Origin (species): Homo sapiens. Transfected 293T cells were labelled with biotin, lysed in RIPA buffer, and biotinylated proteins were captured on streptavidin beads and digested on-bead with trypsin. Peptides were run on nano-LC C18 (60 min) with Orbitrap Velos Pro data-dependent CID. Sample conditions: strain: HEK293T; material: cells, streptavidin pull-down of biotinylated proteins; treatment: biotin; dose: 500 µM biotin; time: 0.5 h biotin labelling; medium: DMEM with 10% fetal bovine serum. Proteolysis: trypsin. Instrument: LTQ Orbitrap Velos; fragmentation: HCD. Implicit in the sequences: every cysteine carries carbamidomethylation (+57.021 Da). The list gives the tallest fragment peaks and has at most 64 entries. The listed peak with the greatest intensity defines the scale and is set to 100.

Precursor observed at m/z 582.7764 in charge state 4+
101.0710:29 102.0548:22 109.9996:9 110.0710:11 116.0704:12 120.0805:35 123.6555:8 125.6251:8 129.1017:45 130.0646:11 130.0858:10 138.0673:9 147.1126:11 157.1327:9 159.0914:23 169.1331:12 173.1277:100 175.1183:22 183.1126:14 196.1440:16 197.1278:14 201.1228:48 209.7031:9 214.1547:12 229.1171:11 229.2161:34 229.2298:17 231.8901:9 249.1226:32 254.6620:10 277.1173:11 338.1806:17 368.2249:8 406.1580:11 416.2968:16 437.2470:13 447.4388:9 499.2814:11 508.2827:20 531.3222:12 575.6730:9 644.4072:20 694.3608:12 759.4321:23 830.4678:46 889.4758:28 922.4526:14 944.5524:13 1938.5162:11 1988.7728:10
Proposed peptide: LDQANHSCENSELADLDKLR
Conf.: fairly confident, 90%
Not ruled out: nothing close
PTMs: only the fixed ones
Error: -2.0 ppm
Intensity explained: 28%
Bond coverage: 7 of 19
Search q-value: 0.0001
Source protein: Enhancer of polycomb homolog 2 (EPC2, Q52LR7)
Location: 413-432
Protein's organism: Homo sapiens
Residues the ladder does not order: L1-D2, Q3-L13, K18-L19
Fragment matches:
101.0710 29 Q immonium
102.0548 22 E immonium
109.9996 9 none
110.0710 11 H immonium
116.0704 12 none
120.0805 35 none
123.6555 8 none
125.6251 8 none
129.1017 45 none
130.0646 11 none
130.0858 10 none
138.0673 9 none
147.1126 11 none
157.1327 9 none
159.0914 23 none
169.1331 12 none
173.1277 100 none
175.1183 22 y1
183.1126 14 none
196.1440 16 none
197.1278 14 none
201.1228 48 a2
209.7031 9 none
214.1547 12 none
229.1171 11 b2
229.2161 34 none
229.2298 17 none
231.8901 9 none
249.1226 32 none
254.6620 10 none
277.1173 11 none
338.1806 17 none
368.2249 8 none
406.1580 11 none
416.2968 16 y3
437.2470 13 none
447.4388 9 none
499.2814 11 none
508.2827 20 none
531.3222 12 y4
575.6730 9 none
644.4072 20 y5
694.3608 12 none
759.4321 23 y6
830.4678 46 y7
889.4758 28 none
922.4526 14 none
944.5524 13 none
1938.5162 11 none
1988.7728 10 none